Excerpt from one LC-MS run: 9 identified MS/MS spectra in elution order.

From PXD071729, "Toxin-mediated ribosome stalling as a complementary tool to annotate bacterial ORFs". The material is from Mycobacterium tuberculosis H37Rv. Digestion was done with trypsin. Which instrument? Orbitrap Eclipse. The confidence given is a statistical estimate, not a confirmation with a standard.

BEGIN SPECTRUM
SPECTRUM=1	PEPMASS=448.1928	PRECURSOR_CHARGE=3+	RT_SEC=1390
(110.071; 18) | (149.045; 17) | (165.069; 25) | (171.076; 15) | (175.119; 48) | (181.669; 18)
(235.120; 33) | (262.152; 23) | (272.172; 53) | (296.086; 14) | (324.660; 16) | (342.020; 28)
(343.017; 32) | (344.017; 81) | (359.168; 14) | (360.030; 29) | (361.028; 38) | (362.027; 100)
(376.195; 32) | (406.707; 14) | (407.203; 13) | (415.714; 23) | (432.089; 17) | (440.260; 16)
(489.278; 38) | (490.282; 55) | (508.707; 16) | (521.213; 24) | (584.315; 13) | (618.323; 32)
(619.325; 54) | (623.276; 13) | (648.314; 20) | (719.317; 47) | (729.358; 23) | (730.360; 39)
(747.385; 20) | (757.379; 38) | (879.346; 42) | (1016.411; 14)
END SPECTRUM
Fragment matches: 110.07 is imm. H, 175.12 is y1, 508.71 is y8²⁺, 521.21 is y4, 719.32 is y6, 879.35 is y7, 1016.41 is y8
Peptide: AGTPHC[Carbamidomethyl]PTC[Carbamidomethyl]GER (0.90)
Protein: UvrABC system protein A (uvrA, P9WQK7) | Position in protein: 116-127 | Measured neutral mass: 1341.557 Da

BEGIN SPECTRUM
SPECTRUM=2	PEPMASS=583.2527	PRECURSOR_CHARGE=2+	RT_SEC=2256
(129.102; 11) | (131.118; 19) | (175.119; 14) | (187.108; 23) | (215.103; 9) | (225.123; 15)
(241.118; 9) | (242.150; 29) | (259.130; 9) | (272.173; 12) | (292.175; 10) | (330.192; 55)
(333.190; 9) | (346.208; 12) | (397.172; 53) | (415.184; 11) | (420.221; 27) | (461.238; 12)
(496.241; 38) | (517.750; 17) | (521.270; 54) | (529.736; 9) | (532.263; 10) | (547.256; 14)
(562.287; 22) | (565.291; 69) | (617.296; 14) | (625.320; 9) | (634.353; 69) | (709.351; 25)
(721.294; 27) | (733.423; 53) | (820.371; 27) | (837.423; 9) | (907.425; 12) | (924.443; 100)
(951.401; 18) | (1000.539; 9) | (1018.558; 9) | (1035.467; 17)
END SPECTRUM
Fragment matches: 175.12 is y1, 187.11 is a2, 215.10 is b2, 721.29 is y5, 820.37 is y6, 951.40 is y7
Peptide: DVMVEC[Carbamidomethyl]EQR (0.90)
Protein: L-serine dehydratase (sdaA, P9WGT5) | Position in protein: 215-223 | Measured neutral mass: 1164.491 Da

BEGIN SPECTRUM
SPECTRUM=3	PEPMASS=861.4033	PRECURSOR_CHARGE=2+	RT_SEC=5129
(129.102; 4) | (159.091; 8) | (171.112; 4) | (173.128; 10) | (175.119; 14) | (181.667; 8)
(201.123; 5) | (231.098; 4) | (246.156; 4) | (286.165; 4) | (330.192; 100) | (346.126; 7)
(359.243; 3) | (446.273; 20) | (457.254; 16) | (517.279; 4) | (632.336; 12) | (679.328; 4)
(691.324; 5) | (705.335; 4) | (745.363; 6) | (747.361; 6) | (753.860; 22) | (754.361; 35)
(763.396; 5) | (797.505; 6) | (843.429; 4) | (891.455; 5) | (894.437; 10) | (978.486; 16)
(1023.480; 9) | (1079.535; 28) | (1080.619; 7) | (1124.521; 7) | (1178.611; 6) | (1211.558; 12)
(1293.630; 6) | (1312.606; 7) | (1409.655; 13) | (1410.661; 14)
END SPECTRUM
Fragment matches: 175.12 is y1, 246.16 is y2, 359.24 is y3, 446.27 is y4, 632.34 is y6, 705.34 is y13²⁺, 747.36 is y7, 753.86 is y14²⁺, 754.36 is y14²⁺ isotope, 894.44 is y8, 1023.48 is y9, 1124.52 is y10, 1211.56 is y11, 1312.61 is y12, 1409.66 is y13, 1410.66 is y13 isotope
Peptide: AGSPPTSTEFDADSLAR (0.99)
Protein: Probable long-chain-fatty-acid--AMP ligase FadD30 (fadD30, P9WQ57) | Position in protein: 343-359 | Measured neutral mass: 1720.792 Da

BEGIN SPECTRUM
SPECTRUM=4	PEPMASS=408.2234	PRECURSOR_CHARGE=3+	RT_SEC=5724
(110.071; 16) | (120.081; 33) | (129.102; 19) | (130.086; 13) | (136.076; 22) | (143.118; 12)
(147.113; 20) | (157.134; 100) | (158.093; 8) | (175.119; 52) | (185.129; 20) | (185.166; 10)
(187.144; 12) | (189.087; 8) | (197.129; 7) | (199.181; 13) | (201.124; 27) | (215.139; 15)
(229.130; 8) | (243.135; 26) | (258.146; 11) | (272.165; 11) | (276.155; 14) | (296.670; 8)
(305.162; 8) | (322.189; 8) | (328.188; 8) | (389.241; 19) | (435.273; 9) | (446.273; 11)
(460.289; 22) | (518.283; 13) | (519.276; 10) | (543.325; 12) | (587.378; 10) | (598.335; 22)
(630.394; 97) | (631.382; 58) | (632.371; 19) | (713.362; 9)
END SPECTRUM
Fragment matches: 110.07 is imm. H, 129.10 is a2, 158.09 is y1-NH3, 175.12 is y1, 272.17 is y5²⁺, 446.27 is y4, 543.33 is y5
Peptide: GVHESVAPSALR (0.90)
Protein: Phenolphthiocerol/phthiocerol polyketide synthase subunit A (ppsA, P9WQE7) | Position in protein: 1400-1411 | Measured neutral mass: 1221.648 Da

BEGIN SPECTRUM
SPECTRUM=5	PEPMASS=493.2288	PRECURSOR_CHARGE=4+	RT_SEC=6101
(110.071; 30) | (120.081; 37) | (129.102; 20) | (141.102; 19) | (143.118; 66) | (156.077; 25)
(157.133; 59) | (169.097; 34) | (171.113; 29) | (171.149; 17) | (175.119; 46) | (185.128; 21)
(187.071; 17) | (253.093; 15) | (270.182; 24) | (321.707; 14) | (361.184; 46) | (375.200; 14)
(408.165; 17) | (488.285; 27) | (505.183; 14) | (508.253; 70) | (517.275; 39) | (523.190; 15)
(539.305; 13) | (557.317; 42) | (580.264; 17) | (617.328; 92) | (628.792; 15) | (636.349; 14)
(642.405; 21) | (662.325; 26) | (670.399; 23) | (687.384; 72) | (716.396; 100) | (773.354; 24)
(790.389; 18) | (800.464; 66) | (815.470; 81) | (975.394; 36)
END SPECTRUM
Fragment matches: 110.07 is imm. H, 143.12 is a2, 156.08 is y1, 171.11 is b2, 253.09 is y2-H2O, 408.17 is y3, 505.18 is y4-H2O, 523.19 is y4, 580.26 is y10²⁺, 628.79 is y11²⁺, 975.39 is y8
Peptide: IGEESPTPAISDLHDHDH (0.90)
Protein: Conserved protein (Rv3269, P96874) | Position in protein: 76-93 | Measured neutral mass: 1968.886 Da
Probably co-isolated: AILGIGVGER (2+), giving 175.12 is y1, 185.13 is b2, 361.18 is y3, 517.28 is y5, 687.38 is y7, 800.46 is y8

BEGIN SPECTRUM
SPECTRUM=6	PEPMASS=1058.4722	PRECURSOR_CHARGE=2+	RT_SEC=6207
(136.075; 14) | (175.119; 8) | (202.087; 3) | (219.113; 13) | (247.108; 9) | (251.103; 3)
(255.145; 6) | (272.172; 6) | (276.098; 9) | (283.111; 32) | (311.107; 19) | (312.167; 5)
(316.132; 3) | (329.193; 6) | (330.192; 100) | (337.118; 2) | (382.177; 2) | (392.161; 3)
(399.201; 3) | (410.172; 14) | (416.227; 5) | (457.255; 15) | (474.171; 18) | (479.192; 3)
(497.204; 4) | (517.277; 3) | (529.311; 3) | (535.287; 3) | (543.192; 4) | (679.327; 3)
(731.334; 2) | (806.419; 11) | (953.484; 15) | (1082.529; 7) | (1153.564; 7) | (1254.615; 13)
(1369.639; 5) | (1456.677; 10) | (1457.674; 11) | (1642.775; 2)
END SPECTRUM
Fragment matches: 136.08 is imm. Y, 175.12 is y1, 247.11 is b2-CH4SO, 251.10 is YS internal, 255.15 is y2-NH3, 272.17 is y2, 283.11 is a2, 311.11 is b2, 312.17 is y3-NH3, 329.19 is y3, 399.20 is y4-NH3, 410.17 is b3-CH4SO, 416.23 is y4, 474.17 is b3, 497.20 is b4-CH4SO, 529.31 is y5, 543.19 is b4-H2O, 806.42 is y8, 953.48 is y9, 1082.53 is y10, 1153.56 is y11, 1254.62 is y12, 1369.64 is y13, 1456.68 is y14, 1457.67 is y14 isotope, 1642.78 is y16
Peptide: M[Oxidation]YYSVSDTAEFGGYLSGPR (0.99)
Protein: Ketol-acid reductoisomerase (NADP(+)) (ilvC, P9WKJ7) | Position in protein: 248-266 | Measured neutral mass: 2114.930 Da

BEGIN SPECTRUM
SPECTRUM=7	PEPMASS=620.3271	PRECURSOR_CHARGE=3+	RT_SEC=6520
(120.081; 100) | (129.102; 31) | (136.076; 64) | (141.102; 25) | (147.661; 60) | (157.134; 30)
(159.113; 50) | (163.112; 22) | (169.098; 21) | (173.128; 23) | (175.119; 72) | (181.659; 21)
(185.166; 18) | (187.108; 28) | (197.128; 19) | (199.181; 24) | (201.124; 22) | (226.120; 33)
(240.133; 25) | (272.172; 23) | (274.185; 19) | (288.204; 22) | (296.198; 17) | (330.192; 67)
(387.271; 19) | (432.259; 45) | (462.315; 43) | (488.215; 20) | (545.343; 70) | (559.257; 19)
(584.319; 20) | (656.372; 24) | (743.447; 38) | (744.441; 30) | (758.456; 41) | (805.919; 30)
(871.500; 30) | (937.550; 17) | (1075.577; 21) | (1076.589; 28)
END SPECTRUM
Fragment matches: 120.08 is imm. F, 159.11 is a2, 169.10 is b2-H2O, 175.12 is y1, 187.11 is b2, 240.13 is b3-H2O, 274.19 is y2, 432.26 is y4, 488.22 is DPQF internal, 545.34 is y5, 559.26 is PQFDA internal, 758.46 is y7
Peptide: SVADPQFDAAVNVIGTVR (0.90)
Protein: UDP-glucose 4-epimerase (galE1, P9WN67) | Position in protein: 86-103 | Measured neutral mass: 1857.959 Da

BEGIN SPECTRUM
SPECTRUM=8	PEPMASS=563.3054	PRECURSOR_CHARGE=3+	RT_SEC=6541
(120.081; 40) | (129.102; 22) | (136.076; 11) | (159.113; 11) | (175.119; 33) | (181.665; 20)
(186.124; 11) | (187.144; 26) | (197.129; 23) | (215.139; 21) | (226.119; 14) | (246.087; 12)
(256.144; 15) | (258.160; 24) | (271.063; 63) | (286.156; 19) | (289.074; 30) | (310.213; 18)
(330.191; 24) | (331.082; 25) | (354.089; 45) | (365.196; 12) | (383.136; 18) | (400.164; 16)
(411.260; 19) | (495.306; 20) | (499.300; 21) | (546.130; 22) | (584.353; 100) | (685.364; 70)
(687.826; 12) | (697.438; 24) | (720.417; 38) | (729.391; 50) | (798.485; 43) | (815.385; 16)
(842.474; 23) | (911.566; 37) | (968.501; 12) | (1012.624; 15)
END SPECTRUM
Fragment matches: 175.12 is y1, 365.20 is b3-NH3, 495.31 is b4, 685.36 is y7, 720.42 is b6, 968.50 is y9
Peptide: QRPIPQPWPSPASAR (0.90)
Protein: Siderophore exporter MmpL5 (mmpL5, P9WJV1) | Position in protein: 945-959 | Measured neutral mass: 1686.894 Da
Probably co-isolated: ITLTLPAIQR (2+), giving 215.14 is b2, 584.35 is y5, 697.44 is y6, 798.49 is y7, 911.57 is y8, 1012.62 is y9

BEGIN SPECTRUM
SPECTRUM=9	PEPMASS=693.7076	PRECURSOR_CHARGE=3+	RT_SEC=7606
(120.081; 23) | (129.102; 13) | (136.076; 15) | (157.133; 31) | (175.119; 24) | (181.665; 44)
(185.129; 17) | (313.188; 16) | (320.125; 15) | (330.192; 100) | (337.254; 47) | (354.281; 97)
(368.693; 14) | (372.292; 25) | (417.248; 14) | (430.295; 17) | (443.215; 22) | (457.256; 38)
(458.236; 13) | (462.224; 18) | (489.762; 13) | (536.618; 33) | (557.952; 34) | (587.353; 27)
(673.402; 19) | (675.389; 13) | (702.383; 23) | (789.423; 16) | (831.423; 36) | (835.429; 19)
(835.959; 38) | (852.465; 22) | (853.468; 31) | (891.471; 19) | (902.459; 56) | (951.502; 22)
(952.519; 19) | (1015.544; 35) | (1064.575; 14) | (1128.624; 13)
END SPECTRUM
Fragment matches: 157.13 is a2, 175.12 is y1, 185.13 is b2, 313.19 is b3, 417.25 is y3, 443.22 is y8-NH3²⁺, 587.35 is y5, 702.38 is y6, 831.42 is y7, 902.46 is y8, 951.50 is b10, 1015.54 is y9, 1064.58 is b11, 1128.62 is y10
Peptide: ALQPGGLADQLLAEDGLIER (0.99)
Protein: Uncharacterized protein (Rv0756c, P71813) | Position in protein: 121-140 | Measured neutral mass: 2078.101 Da